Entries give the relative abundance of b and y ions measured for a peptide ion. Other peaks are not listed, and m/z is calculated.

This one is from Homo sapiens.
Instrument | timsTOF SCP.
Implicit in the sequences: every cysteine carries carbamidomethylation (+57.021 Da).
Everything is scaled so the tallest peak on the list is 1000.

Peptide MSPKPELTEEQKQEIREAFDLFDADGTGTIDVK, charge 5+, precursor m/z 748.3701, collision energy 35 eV
442.731;822 = b8^2,488.751;891 = y10^2,632.361;802 = y6,733.409;1000 = y7,790.430;792 = y8,985.479;653 = y18^2,1142.540;782 = b10

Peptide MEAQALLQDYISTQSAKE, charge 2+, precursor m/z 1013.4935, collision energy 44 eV
261.090;434 = b2,332.127;566 = b3,347.193;744 = y3,434.225;372 = y4,460.186;1000 = b4,531.223;1000 = b5,562.283;892 = y5,644.307;760 = b6,
663.331;698 = y6,750.363;768 = y7,757.391;922 = b7,863.447;589 = y8,885.450;768 = b8,1000.477;473 = b9,1141.537;194 = y10,1163.540;70 = b10,
1269.596;411 = y11,1382.680;178 = y12,1566.801;78 = y14

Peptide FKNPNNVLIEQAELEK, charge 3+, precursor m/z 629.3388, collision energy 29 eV
276.171;210 = b2,359.193;809 = y6^2,390.214;593 = b3,407.714;1000 = b7^2,464.256;734 = b8^2,480.256;771 = y8^2,518.282;389 = y4,520.798;574 = b9^2,
586.332;611 = y10^2,589.319;556 = y5,601.309;376 = b5,715.352;457 = b6,717.378;611 = y6,814.421;506 = b7,846.420;216 = y7,869.970;784 = y15^2,
927.505;327 = b8,959.504;247 = y8,1072.589;617 = y9

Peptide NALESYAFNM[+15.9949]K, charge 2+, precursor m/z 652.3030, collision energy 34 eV
294.148;99 = y2,299.171;481 = b3,408.191;509 = y3,428.214;458 = b4,515.246;533 = b5,555.260;1000 = y4,626.297;462 = y5,678.309;236 = b6,
789.360;991 = y6,876.392;458 = y7,1005.435;104 = y8,1118.519;274 = y9

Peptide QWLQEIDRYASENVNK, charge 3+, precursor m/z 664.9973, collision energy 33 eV
261.156;476 = y2,315.145;408 = b2,360.224;508 = y3,428.229;516 = b3,474.267;228 = y4,540.775;552 = y9^2,556.288;168 = b4,598.289;896 = y10^2,
603.310;276 = y5,652.325;444 = b10^2,654.831;1000 = y11^2,690.342;332 = y6,719.352;516 = y12^2,761.379;444 = y7,783.381;676 = y13^2,798.414;188 = b6,
839.923;388 = y14^2,924.442;260 = y8,932.963;244 = y15^2

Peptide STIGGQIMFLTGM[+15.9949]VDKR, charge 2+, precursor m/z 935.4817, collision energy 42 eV
302.171;500 = b3,418.241;341 = y3,788.397;372 = b8,935.466;457 = b9,935.498;1000 = y8,1149.597;155 = b11

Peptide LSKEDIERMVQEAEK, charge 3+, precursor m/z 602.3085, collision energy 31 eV
347.193;386 = y3,352.185;147 = y6^2,458.261;323 = b4,476.235;382 = y4,495.755;525 = y8^2,560.277;508 = y9^2,573.288;281 = b5,604.294;151 = y5,
616.819;786 = y10^2,665.345;256 = b11^2,674.332;966 = y11^2,703.362;420 = y6,729.867;399 = b12^2,738.854;546 = y12^2,802.901;697 = y13^2,815.415;202 = b7,
829.906;298 = b14^2,834.403;286 = y7,846.417;1000 = y14^2,990.504;139 = y8,1329.683;156 = b11,1476.700;105 = y12

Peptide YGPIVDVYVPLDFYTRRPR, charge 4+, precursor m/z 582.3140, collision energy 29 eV
498.280;1000 = y7^2,530.297;692 = b5,612.336;727 = y9^2,645.324;441 = b6,660.862;329 = y10^2,744.393;336 = b7,791.928;413 = y12^2,898.976;524 = y14^2,
907.456;482 = b8

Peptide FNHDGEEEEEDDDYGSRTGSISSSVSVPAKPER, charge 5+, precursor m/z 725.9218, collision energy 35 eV
479.680;870 = b8^2,544.202;1000 = b9^2,600.346;456 = y5,622.336;604 = y12^2,666.237;367 = b11^2,697.399;805 = y6,700.269;509 = b6,796.468;479 = y7,
829.311;355 = b7,958.354;414 = b8,1087.396;320 = b9,1148.064;461 = y22^2

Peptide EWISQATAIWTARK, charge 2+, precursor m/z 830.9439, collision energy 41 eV
316.129;806 = b2,429.213;1000 = b3,475.299;566 = y4,516.245;497 = b4,661.378;337 = y5,715.341;326 = b6,774.462;400 = y6,845.499;303 = y7,
946.547;423 = y8,1017.584;663 = y9,1232.675;503 = y11,1345.759;63 = y12

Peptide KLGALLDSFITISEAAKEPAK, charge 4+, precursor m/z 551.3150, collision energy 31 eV
370.245;723 = b4,465.748;616 = y9^2,483.329;902 = b5,522.290;1000 = y10^2,572.340;455 = y5,580.340;616 = b11^2,596.413;643 = b6,629.356;804 = y12^2,
643.377;759 = y6,711.440;455 = b7,714.414;661 = y7,798.472;357 = b8,843.457;652 = y8,930.489;741 = y9,945.540;384 = b9,1043.573;723 = y10

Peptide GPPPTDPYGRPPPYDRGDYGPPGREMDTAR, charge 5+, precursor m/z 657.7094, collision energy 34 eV
252.134;776 = b3,347.204;699 = y3,349.187;818 = b4,450.235;818 = b5,519.754;518 = b10^2,565.262;608 = b6,565.275;566 = y10^2,593.271;993 = y5,
616.807;441 = b12^2,675.317;727 = y12^2,839.392;1000 = y15^2,1038.500;545 = b10,1124.016;385 = y20^2,1135.553;336 = b11